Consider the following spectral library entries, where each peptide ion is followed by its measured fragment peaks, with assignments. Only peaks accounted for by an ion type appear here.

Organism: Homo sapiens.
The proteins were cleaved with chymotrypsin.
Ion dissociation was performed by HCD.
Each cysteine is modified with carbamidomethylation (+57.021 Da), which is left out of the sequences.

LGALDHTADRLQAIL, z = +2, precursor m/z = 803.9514
171.112 9 b2
242.150 39 b3
560.315 10 y10-H2O 2+
607.319 10 b6
646.340 38 b12 2+
672.855 9 b13-H2O 2+
681.860 100 b13 2+
708.371 12 b7
713.467 16 y6
738.401 36 b14 2+
747.408 10 y14 2+
794.943 31 p-H2O 2+
899.532 14 y8
1000.576 29 y9
1137.637 28 y10
1252.661 30 y11
Est. probability: 99%